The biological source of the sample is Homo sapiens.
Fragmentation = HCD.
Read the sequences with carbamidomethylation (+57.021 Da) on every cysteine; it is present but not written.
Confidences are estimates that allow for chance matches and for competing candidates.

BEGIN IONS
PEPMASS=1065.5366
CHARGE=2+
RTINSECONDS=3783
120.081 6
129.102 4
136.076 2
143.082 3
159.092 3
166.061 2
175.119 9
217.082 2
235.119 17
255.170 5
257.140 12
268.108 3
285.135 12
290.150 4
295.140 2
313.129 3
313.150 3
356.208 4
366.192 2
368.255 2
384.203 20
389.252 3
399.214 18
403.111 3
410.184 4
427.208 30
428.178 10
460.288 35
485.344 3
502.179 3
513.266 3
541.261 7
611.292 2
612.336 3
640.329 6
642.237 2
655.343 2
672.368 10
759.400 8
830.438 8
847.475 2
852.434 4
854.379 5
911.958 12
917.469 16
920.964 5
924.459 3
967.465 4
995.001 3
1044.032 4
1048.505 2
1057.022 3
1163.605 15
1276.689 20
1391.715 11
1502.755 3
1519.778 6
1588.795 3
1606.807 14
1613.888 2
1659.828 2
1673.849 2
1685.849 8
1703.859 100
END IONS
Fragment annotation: 175.119 -> y1; 389.252 -> y3; 460.288 -> y4; 672.368 -> y6; 759.400 -> y7; 830.438 -> y8; 917.469 -> y9; 1163.605 -> y11; 1276.689 -> y12; 1391.715 -> y13; 1519.778 -> y14; 1606.807 -> y15; 1703.859 -> y16; 852.434 -> y16²⁺; 920.964 -> y17²⁺; 143.082 -> b1; 290.150 -> b2; 427.208 -> b3; 611.292 -> b5; 854.379 -> b7; 967.465 -> b8; 655.343 -> y6-NH3; 1502.755 -> y14-NH3; 1588.795 -> y15-H2O; 1685.849 -> y16-H2O; 911.958 -> y17-H2O²⁺; 399.214 -> a3; 1057.022 -> prec-NH3²⁺; 235.119 -> int(HP); 257.140 -> int(FH-CO); 285.135 -> int(FH); 295.140 -> int(PSQ-H2O); 313.150 -> int(PSQ); 428.178 -> int(PSQD); 541.261 -> int(PSQDL); 640.329 -> int(PSQDLV); 120.081 -> F immonium
Leading candidate: [Carbamyl]-VFHPSQDLVFSASPDATIR
Certainty: 0.99
Modified residues: carbamylation on the N-terminus; Calculated monoisotopic mass: 2129.0542 Da; Error: +2.1 ppm; Bonds covered: 15 of 18; Organism: Homo sapiens; Precursor neutral mass: 2129.059 Da; Order not fixed by the main ion series: V9-F10, P14-D15, T17-I18